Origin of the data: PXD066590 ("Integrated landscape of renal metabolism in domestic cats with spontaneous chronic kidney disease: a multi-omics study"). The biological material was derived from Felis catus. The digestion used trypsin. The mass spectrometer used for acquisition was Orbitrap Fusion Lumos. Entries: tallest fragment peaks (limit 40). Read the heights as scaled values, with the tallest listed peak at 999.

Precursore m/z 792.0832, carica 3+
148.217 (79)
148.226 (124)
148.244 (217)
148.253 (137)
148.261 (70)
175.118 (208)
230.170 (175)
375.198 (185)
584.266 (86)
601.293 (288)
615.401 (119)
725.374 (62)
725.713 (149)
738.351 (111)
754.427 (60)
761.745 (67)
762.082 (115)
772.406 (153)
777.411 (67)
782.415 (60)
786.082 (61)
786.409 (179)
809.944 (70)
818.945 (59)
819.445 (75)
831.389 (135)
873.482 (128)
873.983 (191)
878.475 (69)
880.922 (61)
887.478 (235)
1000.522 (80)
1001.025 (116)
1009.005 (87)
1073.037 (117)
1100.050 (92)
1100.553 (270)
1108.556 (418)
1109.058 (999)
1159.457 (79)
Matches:
- SLGK[TMT6plex]VGSK[TMT6plex]C[Carbamidomethyl]C[Carbamidomethyl]THPEAER 0.85
Chemical formula: C93[13C]8H170N28[15N]2O31S2
Monoisotopic mass: 2373.2299 Da
Precursor error: -0.9 ppm
Explained intensity: 44%
From protein: Albumin (ALB, P49064)
Location: 453-469
Protein's organism: Felis catus
Precursor neutral mass: 2373.228 Da
Labelled peaks: 175.118 (y(1)); 230.170 (whole tag); 375.198 (y(3)); 584.266 (y(5)-17); 601.293 (y(5)); 615.401 (b(4)); 725.374 (y(15)^3+); 725.713 (y(15)^3+ isotope); 738.351 (y(6)); 786.082 (prec-18^3+); 786.409 (prec-17^3+); 809.944 (b(11)-18^2+); 818.945 (b(11)^2+); 819.445 (b(11)^2+ isotope); 878.475 (b(12)-18^2+); 887.478 (b(12)^2+); 1000.522 (b(14)^2+); 1001.025 (b(14)^2+ isotope); 1100.553 (b(16)^2+); 1159.457 (y(9))